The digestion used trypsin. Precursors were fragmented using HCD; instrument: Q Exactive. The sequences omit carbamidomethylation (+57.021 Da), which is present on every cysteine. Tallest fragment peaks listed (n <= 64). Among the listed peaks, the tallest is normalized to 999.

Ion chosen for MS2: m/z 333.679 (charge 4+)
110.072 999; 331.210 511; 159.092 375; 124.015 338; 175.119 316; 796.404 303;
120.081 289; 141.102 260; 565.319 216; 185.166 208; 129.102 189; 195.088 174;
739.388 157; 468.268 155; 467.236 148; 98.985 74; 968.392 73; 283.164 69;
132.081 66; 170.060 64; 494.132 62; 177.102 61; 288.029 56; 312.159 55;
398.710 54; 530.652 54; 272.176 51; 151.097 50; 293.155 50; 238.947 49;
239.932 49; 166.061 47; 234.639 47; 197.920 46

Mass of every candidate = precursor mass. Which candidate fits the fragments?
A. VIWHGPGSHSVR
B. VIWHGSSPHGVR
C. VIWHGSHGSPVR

B = VIWHGSSPHGVR. Series b and y, matched ions: 6 for A, 10 for B and 5 for C.

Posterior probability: 99%
Explained peaks: 175.119 = y(1); 331.210 = y(3); 468.268 = y(4); 234.639 = y(4)++; 565.319 = y(5); 283.164 = y(5)++; 739.388 = y(7); 796.404 = y(8); 398.710 = y(8)++; 467.236 = y(9)++; 185.166 = a(2); 195.088 = internal HG; 110.072 = imm(H); 159.092 = imm(W)